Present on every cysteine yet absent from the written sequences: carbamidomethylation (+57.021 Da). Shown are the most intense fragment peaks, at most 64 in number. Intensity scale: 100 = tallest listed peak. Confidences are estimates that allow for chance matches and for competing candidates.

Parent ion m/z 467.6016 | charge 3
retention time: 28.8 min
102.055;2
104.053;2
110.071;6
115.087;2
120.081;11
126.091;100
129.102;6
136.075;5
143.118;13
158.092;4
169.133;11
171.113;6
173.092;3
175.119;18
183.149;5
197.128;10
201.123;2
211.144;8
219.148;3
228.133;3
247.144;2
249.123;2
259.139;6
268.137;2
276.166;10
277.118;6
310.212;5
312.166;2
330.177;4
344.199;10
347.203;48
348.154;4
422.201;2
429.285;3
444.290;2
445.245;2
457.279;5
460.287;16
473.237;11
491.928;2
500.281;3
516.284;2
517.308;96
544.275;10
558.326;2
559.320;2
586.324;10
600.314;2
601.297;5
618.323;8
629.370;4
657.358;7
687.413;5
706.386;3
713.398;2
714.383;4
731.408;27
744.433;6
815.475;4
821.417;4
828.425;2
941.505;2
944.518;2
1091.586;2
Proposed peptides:
1. IPVFEAGK[Acetyl]GLATR, 99%
Calculated monoisotopic mass: 1399.7823 Da
Precursor mass error: +0.4 ppm
Explained intensity: 82%
Backbone bonds with an ion: 11 of 12
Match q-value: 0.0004
Species: Streptomyces coelicolor
Fragment ions: 175.119 (y1+), 276.166 (y2+), 347.203 (y3+), 460.287 (y4+), 517.308 (y5+), 687.413 (y6+), 744.433 (y7+), 815.475 (y8+), 944.518 (y9+), 1091.586 (y10+), 211.144 (b2+), 310.212 (b3+), 457.279 (b4+), 586.324 (b5+), 657.358 (b6+), 714.383 (b7+), 941.505 (b9+), 158.092 (y1-NH3+), 259.139 (y2-NH3+), 330.177 (y3-NH3+), 500.281 (y5-NH3+), 183.149 (a2+), 429.285 (a4+), 558.326 (a5+), 169.133 (int(PV-CO)), 171.113 (int(GL)), 173.092 (int(AT)), 197.128 (int(PV)), 219.148 (int(VF-CO)), 228.133 (int(GK[Acetyl])), 247.144 (int(VF)), 249.123 (int(FE-CO)), 277.118 (int(FE)), 348.154 (int(FEA)), 473.237 (int(PVFE)), 544.275 (int(PVFEA)), 601.297 (int(PVFEAG)), 102.055 (immonium E), 120.081 (immonium F), 126.091 (immonium K(ac)-NH3), 143.118 (immonium K(ac))

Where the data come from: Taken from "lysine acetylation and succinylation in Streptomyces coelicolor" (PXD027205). The material is from Streptomyces coelicolor. The study maps lysine acetylation and succinylation in Streptomyces coelicolor and tests how deleting the sirtuin-type deacylases CobB1 and CobB2 changes them. Wild type was profiled for the acetylome, and wild type, ∆SccobB1 and ∆SccobB2 were quantified in three biological replicates after antibody enrichment of acetylated or succinylated peptides. Sample conditions: strain: M145; material: mycelium cells; medium: TSB with 50 mM glucose; time: log phase, 2 days. enzyme=trypsin. Tandem mass spectra were obtained on Q Exactive HF-X by means of HCD fragmentation.